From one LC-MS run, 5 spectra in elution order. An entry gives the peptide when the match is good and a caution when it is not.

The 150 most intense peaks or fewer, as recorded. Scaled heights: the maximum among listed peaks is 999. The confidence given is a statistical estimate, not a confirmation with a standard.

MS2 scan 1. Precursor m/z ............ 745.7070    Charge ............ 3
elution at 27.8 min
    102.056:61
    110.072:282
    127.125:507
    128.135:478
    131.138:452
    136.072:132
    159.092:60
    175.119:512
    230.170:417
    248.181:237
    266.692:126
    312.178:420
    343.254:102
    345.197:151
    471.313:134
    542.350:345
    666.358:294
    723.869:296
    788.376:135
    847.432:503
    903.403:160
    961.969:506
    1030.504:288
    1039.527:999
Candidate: [TMT6plex]-DQWEDRIQVWHAEHR picked at isotope +1
Chance of being right: 0.90
Theoretical neutral mass: 2233.0980 Da
Share of listed intensity explained: 66%
Bonds covered: 5 of 14
Protein's organism: Homo sapiens
Interpreted peaks: 102.06 (imm(E)) | 110.07 (imm(H)) | 127.13 (reporter) | 128.14 (reporter) | 131.14 (reporter) | 159.09 (imm(W)) | 175.12 (y1) | 230.17 (whole tag) | 312.18 (y2) | 345.20 (b1) | 666.36 (y10++) | 723.87 (y11++) | 788.38 (b4) | 903.40 (b5) | 961.97 (b13++) | 1030.50 (b14++)

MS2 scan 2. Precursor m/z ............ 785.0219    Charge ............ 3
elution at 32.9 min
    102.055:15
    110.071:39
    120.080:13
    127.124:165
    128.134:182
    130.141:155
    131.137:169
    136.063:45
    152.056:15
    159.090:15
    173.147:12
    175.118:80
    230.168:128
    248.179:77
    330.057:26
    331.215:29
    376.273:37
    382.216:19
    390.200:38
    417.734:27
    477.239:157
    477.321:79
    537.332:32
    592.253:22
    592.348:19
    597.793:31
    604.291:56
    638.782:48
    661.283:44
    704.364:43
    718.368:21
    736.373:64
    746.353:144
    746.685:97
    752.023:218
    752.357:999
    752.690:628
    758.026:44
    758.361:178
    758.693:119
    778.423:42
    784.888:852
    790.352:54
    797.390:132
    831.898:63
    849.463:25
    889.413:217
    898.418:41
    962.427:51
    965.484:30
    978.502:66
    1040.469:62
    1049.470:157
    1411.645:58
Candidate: [TMT6plex]-TFNGSIELC[Carbamidomethyl]RADS[Phospho]DSSQR picked at isotope +1
Chance of being right: 0.98
Theoretical neutral mass: 2351.0416 Da
Share of listed intensity explained: 62%
Bonds covered: 9 of 17
Protein's organism: Homo sapiens
Interpreted peaks: 102.06 (imm(E)) | 120.08 (imm(F)) | 127.12 (reporter) | 128.13 (reporter) | 130.14 (reporter) | 131.14 (reporter) | 175.12 (y1) | 230.17 (whole tag) | 331.22 (b1) | 390.20 (y3) | 477.24 (y4) | 638.78 (y11-H3PO4++) | 661.28 (y6-H3PO4) | 704.36 (b10++) | 718.37 (b5-H2O) | 736.37 (b5) | 752.02 (p-H3PO4+++) | 752.36 (p-H3PO4+++ iso1) | 752.69 (p-H3PO4+++ iso2) | 797.39 (b12++) | 831.90 (b13-H3PO4++) | 849.46 (b6) | 889.41 (b14-H3PO4++) | 962.43 (y17-H3PO4++) | 978.50 (b7) | 1040.47 (b17-H3PO4++)

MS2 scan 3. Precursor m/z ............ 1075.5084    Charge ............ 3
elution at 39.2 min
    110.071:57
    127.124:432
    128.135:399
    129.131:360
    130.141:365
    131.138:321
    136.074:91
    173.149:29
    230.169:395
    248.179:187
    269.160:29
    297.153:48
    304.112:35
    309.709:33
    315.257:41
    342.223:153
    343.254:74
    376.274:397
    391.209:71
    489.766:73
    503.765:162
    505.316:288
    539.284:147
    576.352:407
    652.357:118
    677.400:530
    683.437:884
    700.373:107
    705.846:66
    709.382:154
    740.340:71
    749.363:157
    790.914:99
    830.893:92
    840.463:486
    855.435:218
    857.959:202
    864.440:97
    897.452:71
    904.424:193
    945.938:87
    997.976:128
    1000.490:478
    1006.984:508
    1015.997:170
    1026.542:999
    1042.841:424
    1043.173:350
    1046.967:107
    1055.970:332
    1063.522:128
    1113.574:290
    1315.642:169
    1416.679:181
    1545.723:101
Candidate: [TMT6plex]-ITRT[Phospho]PQASTYSYETSDLC[Carbamidomethyl]YTAEK[TMT6plex] picked at isotope +1
Chance of being right: 0.85
Runners-up: [TMT6plex]-IT[Phospho]RTPQASTYSYETSDLC[Carbamidomethyl]YTAEK[TMT6plex] picked at isotope +1, probability 0.10
Same sequence; the site is what is uncertain.
Theoretical neutral mass: 3222.5198 Da
Share of listed intensity explained: 75%
Bonds covered: 14 of 22
Protein's organism: Homo sapiens
Interpreted peaks under the best match: 127.12 (reporter) | 128.14 (reporter) | 129.13 (reporter) | 130.14 (reporter) | 131.14 (reporter) | 136.07 (imm(Y)) | 230.17 (whole tag) | 297.15 (int(PQA)) | 304.11 (int(TSD)) | 315.26 (a1) | 342.22 (b4-H3PO4++) | 343.25 (b1) | 376.27 (y1) | 391.21 (b4++) | 503.77 (b6++) | 505.32 (y2) | 539.28 (b7++) | 576.35 (y3) | 677.40 (y4) | 683.44 (b4-H3PO4) | 705.85 (b10-H2O++) | 709.38 (b11-H3PO4++) | 749.36 (b11-H2O++) | 790.91 (b12-H3PO4++) | 830.89 (b12-H2O++) | 840.46 (y5) | 855.44 (b13-H3PO4++) | 904.42 (b13++) | 945.94 (b14-H2O++) | 1000.49 (y6) | 1006.98 (b16-H3PO4++) | 1046.97 (b16-H2O++) | 1055.97 (b16++) | 1063.52 (b17-H3PO4++) | 1113.57 (y7) | 1315.64 (y9) | 1416.68 (y10) | 1545.72 (y11)

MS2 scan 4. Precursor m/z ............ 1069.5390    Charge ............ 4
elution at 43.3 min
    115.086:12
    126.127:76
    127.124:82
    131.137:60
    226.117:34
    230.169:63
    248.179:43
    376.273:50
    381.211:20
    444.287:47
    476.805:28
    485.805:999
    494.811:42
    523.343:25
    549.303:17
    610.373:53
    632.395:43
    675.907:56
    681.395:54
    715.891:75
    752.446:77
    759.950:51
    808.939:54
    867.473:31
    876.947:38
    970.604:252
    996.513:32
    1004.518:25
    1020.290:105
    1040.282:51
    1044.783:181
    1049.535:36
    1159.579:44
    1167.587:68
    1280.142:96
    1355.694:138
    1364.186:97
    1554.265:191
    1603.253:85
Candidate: [TMT6plex]-AK[TMT6plex]TQT[Phospho]PPVSPAPQPTEERLPSS[Phospho]PVYEDAASFK[TMT6plex] picked at isotope +2
Chance of being right: 0.45
Runners-up: [TMT6plex]-AK[TMT6plex]TQTPPVS[Phospho]PAPQPTEERLPSS[Phospho]PVYEDAASFK[TMT6plex] picked at isotope +2, probability 0.25; [TMT6plex]-AK[TMT6plex]TQT[Phospho]PPVSPAPQPTEERLPS[Phospho]SPVYEDAASFK[TMT6plex] picked at isotope +2, probability 0.05
Same sequence; the site is what is uncertain.
Interpreted peaks under the best match: 126.13 (reporter) | 127.12 (reporter) | 131.14 (reporter) | 226.12 (int(PQ)) | 230.17 (whole tag) | 376.27 (y1) | 381.21 (int(PPVS)) | 444.29 (b4++) | 485.81 (b5-H3PO4++) | 523.34 (y2) | 549.30 (int(PPVSPA)) | 610.37 (y3) | 632.40 (b8-H3PO4++) | 675.91 (b9-H3PO4++) | 715.89 (b9-H2O++) | 752.45 (y5) | 759.95 (b11-H3PO4++) | 808.94 (b11++) | 867.47 (y6) | 970.60 (b5-H3PO4) | 996.51 (y7) | 1159.58 (y8) | 1167.59 (y19-H3PO4++) | 1280.14 (y21-H3PO4++) | 1355.69 (y10) | 1364.19 (y23-H3PO4++)

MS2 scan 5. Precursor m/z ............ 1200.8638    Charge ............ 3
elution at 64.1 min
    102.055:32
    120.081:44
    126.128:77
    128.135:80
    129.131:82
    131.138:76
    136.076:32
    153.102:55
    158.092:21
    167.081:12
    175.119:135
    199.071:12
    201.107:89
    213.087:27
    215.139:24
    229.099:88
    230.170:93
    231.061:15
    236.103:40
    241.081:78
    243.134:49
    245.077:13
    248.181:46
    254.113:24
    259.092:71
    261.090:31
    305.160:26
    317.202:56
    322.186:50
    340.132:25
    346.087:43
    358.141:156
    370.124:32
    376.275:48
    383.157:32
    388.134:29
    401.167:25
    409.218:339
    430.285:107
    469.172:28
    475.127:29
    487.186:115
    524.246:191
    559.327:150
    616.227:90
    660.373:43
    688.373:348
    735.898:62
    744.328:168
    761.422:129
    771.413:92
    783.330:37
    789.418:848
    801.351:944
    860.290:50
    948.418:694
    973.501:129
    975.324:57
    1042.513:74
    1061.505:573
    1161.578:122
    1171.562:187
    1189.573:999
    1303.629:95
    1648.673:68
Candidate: [TMT6plex]-SIEETPSSEPM[Oxidation]EEEEDDDLELFGGYDSFR picked at isotope +3
Chance of being right: 0.99
Theoretical neutral mass: 3596.5351 Da
Share of listed intensity explained: 86%
Bonds covered: 16 of 28
Protein's organism: Homo sapiens
Interpreted peaks: 102.06 (imm(E)) | 120.08 (imm(F)) | 126.13 (reporter) | 128.14 (reporter) | 129.13 (reporter) | 131.14 (reporter) | 136.08 (imm(Y)) | 158.09 (y1-NH3) | 175.12 (y1) | 215.14 (int(IE-CO)) | 230.17 (whole tag) | 231.06 (int(DD)) | 241.08 (int(EE-H2O)) | 243.13 (int(IE)) | 245.08 (int(ED)) | 254.11 (y4-NH3++) | 259.09 (int(EE)) | 305.16 (y2-NH3) | 317.20 (b1) | 322.19 (y2) | 346.09 (int(DDD)) | 370.12 (int(EEE-H2O)) | 388.13 (int(EEE)) | 401.17 (int(PSSE)) | 409.22 (y3) | 430.29 (b2) | 475.13 (int(EDDD)) | 524.25 (y4) | 559.33 (b3) | 660.37 (a4) | 688.37 (b4) | 744.33 (y6) | 761.42 (a5) | 771.41 (b5-H2O) | 789.42 (b5) | 801.35 (y7) | 948.42 (y8) | 973.50 (b7) | 1061.51 (y9) | 1161.58 (a9) | 1171.56 (b9-H2O) | 1189.57 (b9) | 1303.63 (y11)

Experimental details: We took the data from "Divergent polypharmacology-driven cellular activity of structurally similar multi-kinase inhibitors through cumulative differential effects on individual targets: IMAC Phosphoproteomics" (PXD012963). Sample organism: Homo sapiens. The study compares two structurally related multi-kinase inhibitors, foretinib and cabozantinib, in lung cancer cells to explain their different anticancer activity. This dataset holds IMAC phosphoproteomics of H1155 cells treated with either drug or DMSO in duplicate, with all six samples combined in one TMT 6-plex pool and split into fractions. H1155 cells treated 3 h with 1 µM drug or DMSO; TMT 6-plex labelling, basic pH reversed-phase fractionation into 12 fractions, IMAC phosphopeptide enrichment; nano C18 LC, 120 min gradient, Q Exactive Plus data-dependent MS/MS. Sample details: strain: NCI-H1155; material: cells; health: lung cancer cell line; dose: 1 µM; time: 3 h; extract: IMAC phosphopeptide enrichment; tmt channels: DMSO vehicle, foretinib, cabozantinib (duplicates each). Proteins were digested with trypsin.